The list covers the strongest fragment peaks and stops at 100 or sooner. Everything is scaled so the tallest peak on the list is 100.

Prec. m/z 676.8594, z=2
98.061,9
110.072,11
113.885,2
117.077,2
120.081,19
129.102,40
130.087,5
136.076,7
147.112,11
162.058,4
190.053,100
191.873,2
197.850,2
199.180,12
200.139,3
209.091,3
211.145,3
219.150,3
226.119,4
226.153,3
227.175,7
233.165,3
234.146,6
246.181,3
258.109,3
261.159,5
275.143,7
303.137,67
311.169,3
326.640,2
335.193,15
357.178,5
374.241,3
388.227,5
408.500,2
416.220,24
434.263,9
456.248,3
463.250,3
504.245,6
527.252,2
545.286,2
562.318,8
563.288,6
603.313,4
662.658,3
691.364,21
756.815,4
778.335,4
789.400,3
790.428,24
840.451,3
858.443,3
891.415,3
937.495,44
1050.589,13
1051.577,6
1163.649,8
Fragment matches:
| m/z | ion |
|---|---|
| 147.112 | y(1) +K |
| 234.146 | y(2) +S |
| 335.193 | y(3) +T |
| 434.263 | y(4) +V |
| 562.318 | y(5) +Q |
| 691.364 | y(6) +E |
| 790.428 | y(7) +V |
| 937.495 | y(8) +F |
| 1050.589 | y(9) +L |
| 1163.649 | y(10) +L |
| 190.053 | b(1) +[Acetyl]-M[Oxidation] |
| 303.137 | b(2) +L |
| 416.220 | b(3) +L |
| 563.288 | b(4) +F |
| 129.102 | y(1)-H2O |
| 130.087 | y(1)-NH3 |
| 545.286 | b(4)-H2O |
| 162.058 | a(1) |
| 275.143 | a(2) |
| 388.227 | a(3) |
| 199.180 | internal LL-CO |
| 227.175 | internal LL |
| 233.165 | internal LF-CO |
| 258.109 | internal EQ |
| 261.159 | internal LF |
| 357.178 | internal VEQ |
| 374.241 | internal LLF |
| 456.248 | internal VEQV |
| 504.245 | internal FVEQ |
| 120.081 | immonium F |
Best match: [Acetyl]-M[Oxidation]LLFVEQVTSK
How sure: 99%
Modified residues: acetylation on the N-terminus and oxidation on M1
Elemental formula: C61H101N13O19S
Theoretical neutral mass: 1351.7057 Da
Matched intensity: 83%
Bonds covered: 10 of 10
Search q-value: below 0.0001
Taxon: Mus musculus
Measured neutral mass: 1351.704 Da

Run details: The sample derives from Mus musculus. Sample conditions: strain: NRAS-mutated mouse melanoma cells; material: cultured melanoma cells; medium: HAM F-12 with 10% fetal bovine serum; extract: anti-ARAF immunoprecipitation, on-bead tryptic digest. The enzyme used for digestion was trypsin. The mass spectrometer used was Q Exactive HF-X, with HCD as the fragmentation method.